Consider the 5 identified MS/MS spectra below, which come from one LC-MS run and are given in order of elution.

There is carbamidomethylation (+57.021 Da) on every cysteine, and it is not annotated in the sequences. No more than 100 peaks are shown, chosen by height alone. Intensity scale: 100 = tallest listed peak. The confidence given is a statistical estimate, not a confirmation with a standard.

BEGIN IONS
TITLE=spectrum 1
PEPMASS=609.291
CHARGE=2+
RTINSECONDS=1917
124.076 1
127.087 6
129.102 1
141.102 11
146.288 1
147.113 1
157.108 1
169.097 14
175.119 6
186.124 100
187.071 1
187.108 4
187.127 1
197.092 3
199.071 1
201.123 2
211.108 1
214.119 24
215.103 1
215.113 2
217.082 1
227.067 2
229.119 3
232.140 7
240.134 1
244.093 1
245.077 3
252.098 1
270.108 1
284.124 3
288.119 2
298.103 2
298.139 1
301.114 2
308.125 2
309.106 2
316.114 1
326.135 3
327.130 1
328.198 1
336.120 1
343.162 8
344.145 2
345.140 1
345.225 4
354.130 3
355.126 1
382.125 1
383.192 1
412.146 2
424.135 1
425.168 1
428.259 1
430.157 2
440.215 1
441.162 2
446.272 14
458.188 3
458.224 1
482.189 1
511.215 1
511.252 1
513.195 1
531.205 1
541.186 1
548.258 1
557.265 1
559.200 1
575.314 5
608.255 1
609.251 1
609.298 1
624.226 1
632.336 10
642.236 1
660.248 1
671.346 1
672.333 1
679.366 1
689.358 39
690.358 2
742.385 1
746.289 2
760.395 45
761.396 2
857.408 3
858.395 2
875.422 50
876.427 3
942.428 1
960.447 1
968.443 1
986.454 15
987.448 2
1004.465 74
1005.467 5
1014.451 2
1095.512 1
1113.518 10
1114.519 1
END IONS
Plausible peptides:
* NVEDAGGETLGR: firm, 99%
Peaks accounted for:
  186.124 a2
  1004.465 y10
  875.422 y9
  760.395 y8
  689.358 y7
  214.119 b2
  446.272 y4
  632.336 y6
  343.162 b3
  232.140 y2
  175.119 y1
  1005.467 y10 13C
  575.314 y5
  345.225 y3
  197.092 b2-17
  857.408 y9-18
  245.077 internal ED
  458.188 b4
  326.135 b3-17
  229.119 internal VE
  876.427 y9 13C
  344.145 internal VED
  690.358 y7 13C
  298.103 internal EDA-18
  201.123 internal VE-28
  215.113 y2-17
  227.067 internal ED-18
  301.114 internal DAGG
  761.396 y8 13C
  858.395 y9-17
  288.119 internal GET
  441.162 b4-17
  328.198 y3-17
  345.140 internal GGET
  671.346 y7-18
  270.108 internal GET-18
  244.093 internal DAG
  211.108 internal VE-18
  187.071 internal DA
  742.385 y8-18
  217.082 internal ED-28
  316.114 internal EDA
  187.127 a2 13C
  511.215 b5-18
  672.333 y7-17
  428.259 y4-18
  157.108 y1-18

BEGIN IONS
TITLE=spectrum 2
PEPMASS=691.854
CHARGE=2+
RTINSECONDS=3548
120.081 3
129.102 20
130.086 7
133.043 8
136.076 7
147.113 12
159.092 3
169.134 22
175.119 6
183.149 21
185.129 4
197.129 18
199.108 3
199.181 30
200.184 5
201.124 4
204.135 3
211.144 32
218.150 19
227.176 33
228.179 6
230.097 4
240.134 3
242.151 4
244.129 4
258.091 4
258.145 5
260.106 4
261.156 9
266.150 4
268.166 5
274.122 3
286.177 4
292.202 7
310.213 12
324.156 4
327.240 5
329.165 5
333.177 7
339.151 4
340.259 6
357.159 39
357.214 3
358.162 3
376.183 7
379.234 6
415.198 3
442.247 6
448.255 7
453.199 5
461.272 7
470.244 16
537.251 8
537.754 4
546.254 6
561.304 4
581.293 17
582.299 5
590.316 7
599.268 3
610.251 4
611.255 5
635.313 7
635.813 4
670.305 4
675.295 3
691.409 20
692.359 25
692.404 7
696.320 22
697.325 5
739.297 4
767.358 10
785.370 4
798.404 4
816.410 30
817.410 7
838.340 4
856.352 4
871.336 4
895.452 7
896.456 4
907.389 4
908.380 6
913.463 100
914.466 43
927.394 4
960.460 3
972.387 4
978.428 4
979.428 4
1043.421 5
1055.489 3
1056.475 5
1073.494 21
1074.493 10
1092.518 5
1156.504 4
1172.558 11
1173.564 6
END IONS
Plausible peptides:
* LPVCPPEEKDAK: firm, 99%
Peaks accounted for:
  913.463 y8
  914.466 y8 13C
  357.159 internal PVC
  211.144 b2
  816.410 y7
  169.134 internal PV-28
  696.320 internal PPEEKD
  183.149 a2
  1073.494 y9
  129.102 y1-18
  218.150 y2
  197.129 internal PV
  581.293 internal PPEEK
  470.244 b4
  310.213 b3
  147.113 y1
  1172.558 y10
  1074.493 y9 13C
  537.251 y9^2+
  133.043 Imm-C(cam)
  895.452 y8-18
  590.316 y5
  130.086 y1-17
  292.202 b3-18
  817.410 y7 13C
  461.272 y4
  333.177 y3
  635.313 y11^2+
  1173.564 y10 13C
  442.247 a4
  697.325 internal PPEEKD 13C
  1056.475 y9-17
  258.145 internal EK
  453.199 internal PPEE
  582.299 internal PPEEK 13C
  635.813 y11^2+ 13C
  896.456 y8-18 13C
  537.754 y9^2+ 13C
  798.404 y7-18
  260.106 internal VC
  201.124 y2-17
  244.129 internal KD
  670.305 internal PEEKDA
  324.156 internal PPE
  258.091 internal CP
  230.097 internal CP-28
  599.268 internal PEEKD
  1055.489 y9-18
  240.134 internal EK-18
  358.162 internal PVC 13C

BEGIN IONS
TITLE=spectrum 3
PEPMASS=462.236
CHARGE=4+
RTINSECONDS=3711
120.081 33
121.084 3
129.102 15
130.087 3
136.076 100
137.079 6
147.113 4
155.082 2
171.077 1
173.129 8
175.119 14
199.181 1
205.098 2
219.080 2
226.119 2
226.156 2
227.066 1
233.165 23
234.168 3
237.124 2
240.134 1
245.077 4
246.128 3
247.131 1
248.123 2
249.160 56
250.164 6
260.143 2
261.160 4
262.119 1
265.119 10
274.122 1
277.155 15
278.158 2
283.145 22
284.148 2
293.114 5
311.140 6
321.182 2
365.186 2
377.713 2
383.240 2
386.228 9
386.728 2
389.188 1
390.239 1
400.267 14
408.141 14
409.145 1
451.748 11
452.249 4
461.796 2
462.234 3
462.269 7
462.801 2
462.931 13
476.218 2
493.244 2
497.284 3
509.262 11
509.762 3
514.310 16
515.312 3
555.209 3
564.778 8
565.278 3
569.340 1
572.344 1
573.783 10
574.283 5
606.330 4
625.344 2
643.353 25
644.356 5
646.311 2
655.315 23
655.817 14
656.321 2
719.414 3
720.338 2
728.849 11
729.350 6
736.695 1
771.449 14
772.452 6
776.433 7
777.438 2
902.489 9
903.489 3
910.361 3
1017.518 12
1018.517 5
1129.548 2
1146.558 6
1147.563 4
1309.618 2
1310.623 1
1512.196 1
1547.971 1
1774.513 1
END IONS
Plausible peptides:
* LYLFYEDMKENPKR: firm, 99%
Peaks accounted for:
  136.076 Imm-Y
  249.160 a2
  120.081 Imm-F
  643.353 y5
  233.165 internal LF-28
  655.315 y10^2+
  283.145 internal FY-28
  514.310 y4
  277.155 b2
  771.449 y6
  175.119 y1
  400.267 y3
  655.817 y10^2+ 13C
  408.141 internal YED
  1017.518 y8
  509.262 y8^2+
  728.849 y11^2+
  451.748 y7^2+
  265.119 internal YE-28
  573.783 y9^2+
  902.489 y7
  386.228 y6^2+
  564.778 y9-18^2+
  1146.558 y9
  311.140 internal FY
  137.079 Imm-Y 13C
  250.164 a2 13C
  772.452 y6 13C
  729.350 y11^2+ 13C
  293.114 internal YE
  1018.517 y8 13C
  644.356 y5 13C
  574.283 y9^2+ 13C
  261.160 internal LF
  452.249 y7^2+ 13C
  1147.563 y9 13C
  245.077 internal ED
  565.278 y9-18^2+ 13C
  121.084 Imm-F 13C
  515.312 y4 13C
  903.489 y7 13C
  497.284 y4-17
  555.209 internal FYED
  234.168 internal LF-28 13C
  462.234 parent^4+
  509.762 y8^2+ 13C
  284.148 internal FY-28 13C
  1309.618 y10
  386.728 y6^2+ 13C
  260.143 internal MK
  383.240 y3-17
  278.158 b2 13C
  226.156 internal PK
  377.713 y6-17^2+
  625.344 y5-18
  720.338 y11-17^2+
  646.311 y10-18^2+
  656.321 y10^2+ 13C2
  390.239 b3
  227.066 internal ED-18
  409.145 internal YED 13C
  1310.623 y10 13C
  389.188 internal MKE

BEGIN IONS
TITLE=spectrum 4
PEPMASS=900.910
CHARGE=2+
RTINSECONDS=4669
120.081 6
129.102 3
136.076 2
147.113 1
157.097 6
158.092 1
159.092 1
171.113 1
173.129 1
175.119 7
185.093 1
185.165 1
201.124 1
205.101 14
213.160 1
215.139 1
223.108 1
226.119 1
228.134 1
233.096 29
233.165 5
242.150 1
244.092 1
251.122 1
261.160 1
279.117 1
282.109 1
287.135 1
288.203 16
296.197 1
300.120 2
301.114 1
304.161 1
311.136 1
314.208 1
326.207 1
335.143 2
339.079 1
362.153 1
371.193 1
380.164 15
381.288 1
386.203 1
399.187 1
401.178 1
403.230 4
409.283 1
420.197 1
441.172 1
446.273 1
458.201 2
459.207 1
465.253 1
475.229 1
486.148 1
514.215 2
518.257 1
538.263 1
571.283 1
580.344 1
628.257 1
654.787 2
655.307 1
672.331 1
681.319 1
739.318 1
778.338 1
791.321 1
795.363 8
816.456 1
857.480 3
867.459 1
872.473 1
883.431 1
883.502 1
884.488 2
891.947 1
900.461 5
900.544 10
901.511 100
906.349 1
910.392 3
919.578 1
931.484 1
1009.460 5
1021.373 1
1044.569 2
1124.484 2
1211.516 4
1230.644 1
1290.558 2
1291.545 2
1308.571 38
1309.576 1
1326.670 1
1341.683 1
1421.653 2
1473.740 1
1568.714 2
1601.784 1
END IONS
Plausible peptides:
* TMFIPSDVDNYDDIR: firm, 99%
Peaks accounted for:
  1308.571 y11
  233.096 b2
  288.203 y2
  380.164 b3
  205.101 a2
  795.363 y6
  175.119 y1
  120.081 Imm-F
  157.097 internal PS-28
  1009.460 y8
  233.165 internal FI-28
  403.230 y3
  1211.516 y10
  910.392 y7
  136.076 Imm-Y
  1290.558 y11-18
  1421.653 y12
  300.120 internal PSD
  1124.484 y9
  514.215 internal PSDVD
  1568.714 y13
  1291.545 y11-17
  654.787 y11^2+
  185.093 internal PS
  518.257 y4
  681.319 y5
  261.160 internal FI
  1309.576 y11 13C
  282.109 internal PSD-18
  778.338 y6-17
  399.187 internal PSDV
  362.153 b3-18
  386.203 y3-17
  279.117 internal MF
  158.092 y1-17
  628.257 internal PSDVDN
  251.122 internal MF-28

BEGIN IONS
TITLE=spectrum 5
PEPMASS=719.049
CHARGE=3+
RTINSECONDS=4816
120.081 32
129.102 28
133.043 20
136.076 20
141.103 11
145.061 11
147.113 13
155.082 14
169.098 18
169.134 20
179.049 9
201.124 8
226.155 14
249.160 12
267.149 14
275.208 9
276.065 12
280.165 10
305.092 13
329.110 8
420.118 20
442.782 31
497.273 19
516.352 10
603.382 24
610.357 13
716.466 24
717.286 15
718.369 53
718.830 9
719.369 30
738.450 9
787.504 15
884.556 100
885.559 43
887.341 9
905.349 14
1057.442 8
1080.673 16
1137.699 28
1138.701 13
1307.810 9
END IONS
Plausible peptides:
* SGCDPSIMGIGPVPAISGALKK: firm, 99%
Peaks accounted for:
  884.556 y9
  885.559 y9 13C
  442.782 y9^2+
  129.102 y1-18
  1137.699 y12
  716.466 y7
  603.382 y6
  420.118 b4
  133.043 Imm-C(cam)
  497.273 internal PAISGA
  169.098 internal PA
  1080.673 y11
  717.286 b7
  787.504 y8
  905.349 b9
  155.082 internal GP
  305.092 b3
  1138.701 y12 13C
  147.113 y1
  276.065 internal CD
  141.103 internal PA-28
  145.061 b2
  516.352 y5
  1307.810 y14
  275.208 y2
  887.341 b9-18
  201.124 internal SI
  1057.442 b11-18

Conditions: The sample is from Homo sapiens. Conditions of this sample: clinical group: histologically normal; time: fetal; material: liver; extract: basic reversed-phase peptide fractionation; method: basic reversed-phase fractionation, LTQ Orbitrap Elite; fraction: 01. Method used for fragmentation: HCD.